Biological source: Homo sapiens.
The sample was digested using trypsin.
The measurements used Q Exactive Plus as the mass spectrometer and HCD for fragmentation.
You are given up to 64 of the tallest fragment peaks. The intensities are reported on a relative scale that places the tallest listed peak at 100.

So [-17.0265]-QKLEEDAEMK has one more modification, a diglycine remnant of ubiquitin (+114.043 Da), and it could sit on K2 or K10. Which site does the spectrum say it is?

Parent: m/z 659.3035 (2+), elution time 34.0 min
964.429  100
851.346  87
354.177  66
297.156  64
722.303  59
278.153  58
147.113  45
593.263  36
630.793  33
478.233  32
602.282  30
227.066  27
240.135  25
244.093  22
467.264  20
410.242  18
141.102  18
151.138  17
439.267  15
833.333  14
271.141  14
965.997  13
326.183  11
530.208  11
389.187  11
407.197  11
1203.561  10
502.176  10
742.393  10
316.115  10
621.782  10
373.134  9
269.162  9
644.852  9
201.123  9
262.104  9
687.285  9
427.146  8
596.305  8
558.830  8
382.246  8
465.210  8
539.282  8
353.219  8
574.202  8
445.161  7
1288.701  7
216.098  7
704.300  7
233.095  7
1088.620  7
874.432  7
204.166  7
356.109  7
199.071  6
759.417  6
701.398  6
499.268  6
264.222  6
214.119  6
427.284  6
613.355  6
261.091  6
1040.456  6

The ions b(2) at 354.177, y(7) at 851.346 and y(8) at 964.429 fit K2 and not K10. [-17.0265]-QK[+114.0429]LEEDAEMK, with K2 as the site.

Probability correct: 99%
Interpreted peaks:
y(1) +K	147.11
y(2) +M	278.15
y(3) +E	407.20
y(4) +A	478.23
y(5) +D	593.26
y(6) +E	722.30
y(7) +E	851.35
y(8) +L	964.43
b(2) +[-17.0265]-QK[+114.0429]	354.18
b(3) +L	467.26
b(4) +E	596.31
b(8)	1040.46
y(3)-H2O	389.19
y(7)-H2O	833.33
a(2)	326.18
a(3)	439.27
EM-CO internal	233.10
EM internal	261.09
EDA internal	316.12